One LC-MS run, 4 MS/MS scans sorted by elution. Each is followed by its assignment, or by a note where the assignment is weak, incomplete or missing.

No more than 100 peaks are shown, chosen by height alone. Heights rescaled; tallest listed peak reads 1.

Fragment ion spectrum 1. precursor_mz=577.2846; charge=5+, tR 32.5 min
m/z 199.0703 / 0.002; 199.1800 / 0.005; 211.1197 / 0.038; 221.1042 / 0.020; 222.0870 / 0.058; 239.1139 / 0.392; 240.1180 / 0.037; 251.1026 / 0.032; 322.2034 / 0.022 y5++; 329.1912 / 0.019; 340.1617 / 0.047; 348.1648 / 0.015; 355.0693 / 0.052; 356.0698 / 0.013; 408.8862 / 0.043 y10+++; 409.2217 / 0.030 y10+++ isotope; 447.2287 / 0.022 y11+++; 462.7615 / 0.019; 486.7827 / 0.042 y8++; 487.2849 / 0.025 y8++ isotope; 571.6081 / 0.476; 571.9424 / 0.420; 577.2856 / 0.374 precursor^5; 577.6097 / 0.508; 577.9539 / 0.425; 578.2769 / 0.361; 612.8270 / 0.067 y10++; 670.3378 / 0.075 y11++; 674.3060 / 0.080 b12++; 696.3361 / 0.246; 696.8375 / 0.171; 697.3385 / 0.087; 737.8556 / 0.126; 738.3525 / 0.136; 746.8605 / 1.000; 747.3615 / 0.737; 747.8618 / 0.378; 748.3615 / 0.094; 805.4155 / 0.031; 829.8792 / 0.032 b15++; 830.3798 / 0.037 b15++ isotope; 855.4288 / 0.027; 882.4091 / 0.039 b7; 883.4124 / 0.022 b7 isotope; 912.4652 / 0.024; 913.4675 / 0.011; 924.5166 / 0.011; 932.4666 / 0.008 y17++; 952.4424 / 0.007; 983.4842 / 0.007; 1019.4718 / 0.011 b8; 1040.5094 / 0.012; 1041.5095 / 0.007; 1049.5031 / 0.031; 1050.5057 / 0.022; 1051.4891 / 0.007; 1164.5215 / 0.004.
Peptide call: RTGYEQFHSGPSPVDHDSLESKRPR
Conf.: 90%
Modifications: none
Molecular formula: C123H188N40O41
Residues whose order the peaks leave open: R1-F7, S9-S12, P13-V14, H16-D17, S18-E20, S21-R25

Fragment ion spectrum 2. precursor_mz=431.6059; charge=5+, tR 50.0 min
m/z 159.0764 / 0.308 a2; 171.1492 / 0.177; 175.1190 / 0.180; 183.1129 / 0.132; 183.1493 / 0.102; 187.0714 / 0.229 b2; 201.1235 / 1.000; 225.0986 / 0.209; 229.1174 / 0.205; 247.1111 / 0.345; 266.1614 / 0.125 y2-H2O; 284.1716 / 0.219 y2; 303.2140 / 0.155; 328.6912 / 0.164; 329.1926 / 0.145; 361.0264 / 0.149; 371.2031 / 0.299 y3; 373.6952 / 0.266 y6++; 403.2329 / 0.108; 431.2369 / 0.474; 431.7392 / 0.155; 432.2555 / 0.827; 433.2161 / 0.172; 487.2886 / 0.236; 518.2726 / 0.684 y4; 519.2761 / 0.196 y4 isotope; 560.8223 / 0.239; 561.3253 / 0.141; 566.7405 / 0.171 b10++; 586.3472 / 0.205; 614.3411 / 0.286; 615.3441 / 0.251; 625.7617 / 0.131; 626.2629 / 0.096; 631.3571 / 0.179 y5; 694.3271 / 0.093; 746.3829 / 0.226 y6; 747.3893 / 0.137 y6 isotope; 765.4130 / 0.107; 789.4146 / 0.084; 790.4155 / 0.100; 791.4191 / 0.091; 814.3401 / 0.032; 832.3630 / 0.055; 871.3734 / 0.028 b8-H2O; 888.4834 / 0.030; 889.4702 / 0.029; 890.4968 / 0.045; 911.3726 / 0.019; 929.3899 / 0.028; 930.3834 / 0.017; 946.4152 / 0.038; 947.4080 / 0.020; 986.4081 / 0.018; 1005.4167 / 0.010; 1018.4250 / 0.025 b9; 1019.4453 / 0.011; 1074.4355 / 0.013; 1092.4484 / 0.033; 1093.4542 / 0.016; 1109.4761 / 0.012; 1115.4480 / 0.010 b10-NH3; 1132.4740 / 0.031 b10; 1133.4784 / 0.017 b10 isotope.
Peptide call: GESKKDDEENYLDLFSHK
Conf.: 90%
Modifications: none
Molecular formula: C93H140N24O35
Residues whose order the peaks leave open: G1-E2, S3-E9, Y11-L12, H17-K18

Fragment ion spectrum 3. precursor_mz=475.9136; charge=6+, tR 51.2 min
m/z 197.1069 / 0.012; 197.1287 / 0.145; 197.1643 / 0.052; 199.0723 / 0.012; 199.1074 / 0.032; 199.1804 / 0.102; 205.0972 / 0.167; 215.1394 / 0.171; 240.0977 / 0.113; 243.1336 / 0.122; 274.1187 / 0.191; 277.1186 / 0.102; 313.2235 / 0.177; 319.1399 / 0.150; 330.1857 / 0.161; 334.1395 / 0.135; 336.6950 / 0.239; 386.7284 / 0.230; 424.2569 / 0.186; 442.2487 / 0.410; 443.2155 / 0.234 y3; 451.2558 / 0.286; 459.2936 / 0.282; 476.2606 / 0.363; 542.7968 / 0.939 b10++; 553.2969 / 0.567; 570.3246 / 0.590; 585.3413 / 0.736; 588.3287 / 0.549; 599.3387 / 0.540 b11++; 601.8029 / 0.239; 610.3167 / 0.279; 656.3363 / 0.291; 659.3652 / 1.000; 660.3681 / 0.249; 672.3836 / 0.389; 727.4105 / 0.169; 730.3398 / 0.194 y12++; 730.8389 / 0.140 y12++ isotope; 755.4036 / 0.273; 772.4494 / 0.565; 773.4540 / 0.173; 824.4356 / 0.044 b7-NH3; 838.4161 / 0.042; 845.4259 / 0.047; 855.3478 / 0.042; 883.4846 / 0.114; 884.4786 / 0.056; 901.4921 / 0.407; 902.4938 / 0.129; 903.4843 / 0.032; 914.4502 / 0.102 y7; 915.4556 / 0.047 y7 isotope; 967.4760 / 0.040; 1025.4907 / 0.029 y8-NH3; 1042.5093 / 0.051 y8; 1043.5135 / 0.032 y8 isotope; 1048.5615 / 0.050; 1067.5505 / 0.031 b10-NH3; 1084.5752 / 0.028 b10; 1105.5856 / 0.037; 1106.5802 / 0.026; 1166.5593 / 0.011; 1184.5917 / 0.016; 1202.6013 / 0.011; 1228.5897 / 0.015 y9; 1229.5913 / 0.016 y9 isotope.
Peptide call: RSENRVVVSGLPPSGSWQDLKDHMR
Conf.: 90%
Modifications: none
Molecular formula: C121H196N40O38S
Residues whose order the peaks leave open: R1-G10, S14-S16, D19-D22, H23-R25

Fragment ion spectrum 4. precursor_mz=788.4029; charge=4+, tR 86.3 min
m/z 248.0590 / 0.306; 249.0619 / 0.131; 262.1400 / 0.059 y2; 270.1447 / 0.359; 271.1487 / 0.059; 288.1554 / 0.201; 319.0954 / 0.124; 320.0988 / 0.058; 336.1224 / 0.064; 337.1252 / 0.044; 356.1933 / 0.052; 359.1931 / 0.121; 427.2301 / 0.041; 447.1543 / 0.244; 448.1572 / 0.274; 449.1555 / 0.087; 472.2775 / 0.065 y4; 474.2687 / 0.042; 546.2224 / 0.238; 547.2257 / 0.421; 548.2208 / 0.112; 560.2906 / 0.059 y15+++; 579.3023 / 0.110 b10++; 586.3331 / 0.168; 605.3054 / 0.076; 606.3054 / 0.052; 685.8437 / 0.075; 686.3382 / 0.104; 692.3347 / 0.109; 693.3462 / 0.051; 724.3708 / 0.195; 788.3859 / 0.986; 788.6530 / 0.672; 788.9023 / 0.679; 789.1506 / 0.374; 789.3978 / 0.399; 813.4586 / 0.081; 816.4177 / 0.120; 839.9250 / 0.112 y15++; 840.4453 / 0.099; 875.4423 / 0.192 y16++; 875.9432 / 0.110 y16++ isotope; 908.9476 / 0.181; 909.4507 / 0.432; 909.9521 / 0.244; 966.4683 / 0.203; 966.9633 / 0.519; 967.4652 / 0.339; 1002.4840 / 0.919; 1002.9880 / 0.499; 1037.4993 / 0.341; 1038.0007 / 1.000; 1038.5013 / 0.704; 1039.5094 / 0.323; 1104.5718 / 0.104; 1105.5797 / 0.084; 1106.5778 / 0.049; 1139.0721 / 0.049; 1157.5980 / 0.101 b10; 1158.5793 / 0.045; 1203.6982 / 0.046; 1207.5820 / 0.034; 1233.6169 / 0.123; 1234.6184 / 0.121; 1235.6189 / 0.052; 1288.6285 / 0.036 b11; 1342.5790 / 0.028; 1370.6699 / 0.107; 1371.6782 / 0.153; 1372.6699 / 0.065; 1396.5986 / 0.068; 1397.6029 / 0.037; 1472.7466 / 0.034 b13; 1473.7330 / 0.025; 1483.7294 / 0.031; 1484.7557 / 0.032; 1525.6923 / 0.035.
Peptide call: KRLEEALMADMLAHVEELARDGEAPLDK
Conf.: 60%

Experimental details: The sample material stems from Mus musculus. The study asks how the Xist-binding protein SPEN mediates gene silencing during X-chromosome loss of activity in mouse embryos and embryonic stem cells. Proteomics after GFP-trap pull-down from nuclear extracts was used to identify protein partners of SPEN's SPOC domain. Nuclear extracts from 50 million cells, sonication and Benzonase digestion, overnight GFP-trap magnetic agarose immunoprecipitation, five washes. Conditions of this sample: material: nuclear extract; extract: GFP-trap immunoprecipitate. Proteins were subjected to digestion with trypsin. Note that the data were acquired on Q Exactive HF-X with HCD fragmentation.